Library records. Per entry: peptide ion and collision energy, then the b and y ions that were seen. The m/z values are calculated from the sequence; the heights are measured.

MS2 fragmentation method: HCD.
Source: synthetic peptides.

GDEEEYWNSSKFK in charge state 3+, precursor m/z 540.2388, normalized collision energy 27
147.113 110 y1
173.056 609 b2
294.181 130 y2
298.674 60 y5^2+
302.098 170 b3
355.695 130 y6^2+
422.276 30 y3
431.141 50 b4
448.735 370 y7^2+
509.308 110 y4
530.267 759 y8^2+
560.183 50 b5
594.788 789 y9^2+
596.340 300 y5
659.309 889 y10^2+
710.383 509 y6
723.247 30 b6
723.830 999 y11^2+
781.344 40 y12^2+
896.462 330 y7
1059.526 140 y8
1188.568 50 y9

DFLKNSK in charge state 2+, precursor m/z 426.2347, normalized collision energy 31
147.113 210 y1
234.145 140 y2
263.103 460 b2
295.187 120 y5^2+
348.188 579 y3
368.721 440 y6^2+
376.187 30 b3
476.283 679 y4
504.282 10 b4
589.367 999 y5
618.325 50 b5
705.357 30 b6
736.435 40 y6

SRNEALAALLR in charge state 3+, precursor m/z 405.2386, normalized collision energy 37
175.119 539 y1
244.117 60 b4^2+
244.140 90 b2
272.184 40 y5^2+
279.635 20 b5^2+
288.203 290 y2
358.183 160 b3
401.287 390 y3
472.324 679 y4
487.226 999 b4
543.361 899 y5
558.263 859 b5
656.445 180 y6
671.347 300 b6
742.384 80 b7
813.421 30 b8

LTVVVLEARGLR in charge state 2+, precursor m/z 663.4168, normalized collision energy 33
175.119 999 y1
215.139 530 b2
288.203 37 y2
314.207 296 b3
345.224 296 y3
351.206 25 y6^2+
407.748 86 y7^2+
413.276 518 b4
457.283 99 y8^2+
506.817 234 y9^2+
512.344 185 b5
556.351 469 y10^2+
572.363 432 y5
606.875 432 y11^2+
625.428 49 b6
701.405 173 y6
754.471 123 b7
814.489 358 y7
913.558 308 y8
981.609 111 b9
1012.626 197 y9
1038.631 37 b10
1111.695 86 y10
1151.715 296 b11

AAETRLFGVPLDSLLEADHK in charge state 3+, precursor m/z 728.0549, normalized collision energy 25
143.081 20 b2
147.113 40 y1
284.172 100 y2
356.685 20 y6^2+
399.199 30 y3
423.727 40 b8^2+
456.743 50 y8^2+
470.236 70 y4
473.261 120 b9^2+
514.256 40 y9^2+
521.788 120 b10^2+
570.798 10 y10^2+
578.330 20 b11^2+
599.278 170 y5
619.325 999 y11^2+
635.843 30 b12^2+
642.357 20 b6
668.859 10 y12^2+
679.359 60 b13^2+
697.370 20 y13^2+
712.362 310 y6
735.901 30 b14^2+
789.425 50 b7
792.443 20 b15^2+
825.446 60 y7
846.447 180 b8
856.965 10 b16^2+
912.479 90 y8
945.515 899 b9
949.997 60 b18^2+
956.020 20 y17^2+
1018.526 20 b19^2+
1020.542 30 y18^2+
1027.505 180 y9
1140.589 50 y10
1155.652 20 b11
1237.642 210 y11
1270.679 20 b12
1357.711 20 b13

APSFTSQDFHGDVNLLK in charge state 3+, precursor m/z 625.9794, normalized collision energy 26
147.113 54 y1
169.097 121 b2
256.129 54 b3
260.197 27 y2
403.198 40 b4
448.253 54 y8^2+
521.788 202 y9^2+
559.749 13 b10^2+
579.301 13 y10^2+
586.392 13 y5
643.330 27 y11^2+
686.846 202 y12^2+
737.370 459 y13^2+
752.329 67 b14^2+
758.441 108 y7
808.871 54 b15^2+
810.904 297 y14^2+
834.363 67 b8
854.420 999 y15^2+
895.500 40 y8
902.947 108 y16^2+
1042.568 13 y9
1157.595 13 y10

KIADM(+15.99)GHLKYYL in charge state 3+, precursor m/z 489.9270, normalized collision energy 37
132.102 999 y1
242.186 387 b2
295.165 838 y2
313.223 64 b3
385.187 226 b7^2+
418.737 129 y6^2+
428.250 258 b4
441.729 226 b8^2+
447.248 64 y7^2+
458.229 97 y3
505.776 129 b9^2+
520.765 97 y8^2+
578.279 193 y9^2+
586.324 354 y4
613.797 161 y10^2+
632.307 32 b6
699.408 161 y5
769.366 451 b7
836.466 97 y6
882.450 322 b8
893.488 64 y7
1155.550 32 y9
1226.587 32 y10

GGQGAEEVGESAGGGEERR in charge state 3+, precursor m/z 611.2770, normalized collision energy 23
115.050 40 b2
243.109 120 b3
300.130 50 b4
371.167 50 b5
459.723 10 y9^2+
500.210 20 b6
524.244 20 y10^2+
552.755 180 y11^2+
602.289 160 y12^2+
629.253 20 b7
666.811 210 y13^2+
728.321 20 b8
731.332 450 y14^2+
766.850 210 y15^2+
795.361 999 y16^2+
859.390 30 y17^2+

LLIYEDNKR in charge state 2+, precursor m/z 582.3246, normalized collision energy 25
175.119 50 y1
227.175 749 b2
340.259 170 b3
412.698 130 y6^2+
417.257 50 y3
469.241 999 y7^2+
503.323 20 b4
525.783 300 y8^2+
532.284 110 y4
661.326 290 y5
824.390 849 y6
937.474 649 y7
1050.558 30 y8

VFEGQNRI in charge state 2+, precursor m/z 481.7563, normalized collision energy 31
247.144 170 b2
288.203 20 y2
376.187 10 b3
402.246 50 y3
432.222 30 y7^2+
530.305 40 y4
587.326 559 y5
716.369 999 y6
863.437 340 y7